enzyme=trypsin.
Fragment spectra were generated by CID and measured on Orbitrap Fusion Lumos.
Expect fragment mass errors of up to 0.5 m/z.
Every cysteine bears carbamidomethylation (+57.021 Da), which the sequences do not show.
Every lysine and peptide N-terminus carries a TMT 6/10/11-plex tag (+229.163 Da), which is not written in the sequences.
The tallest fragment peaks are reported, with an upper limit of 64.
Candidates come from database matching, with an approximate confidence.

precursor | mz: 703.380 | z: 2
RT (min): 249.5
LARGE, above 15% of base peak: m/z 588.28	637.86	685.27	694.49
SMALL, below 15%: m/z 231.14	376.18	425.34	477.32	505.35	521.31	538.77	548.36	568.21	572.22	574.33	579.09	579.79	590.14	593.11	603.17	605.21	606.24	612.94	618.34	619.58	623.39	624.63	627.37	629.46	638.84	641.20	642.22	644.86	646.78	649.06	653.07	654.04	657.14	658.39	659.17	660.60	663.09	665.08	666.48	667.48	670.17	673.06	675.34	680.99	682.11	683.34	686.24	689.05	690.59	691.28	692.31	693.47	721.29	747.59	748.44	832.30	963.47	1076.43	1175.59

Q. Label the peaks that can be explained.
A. 231.14 [y2], 477.32 [y4], 574.33 [y5], 721.29 [y6], 685.27 [b4], 832.30 [b5], 1076.43 [b7], 1175.59 [b8], 694.49 [prec-H2O^2], 686.24 [b4 isotope]

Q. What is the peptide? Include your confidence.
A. DPENFPFVVL
Confidence in the match: very high, 99%

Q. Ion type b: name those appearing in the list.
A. b4, b5, b7 and b8.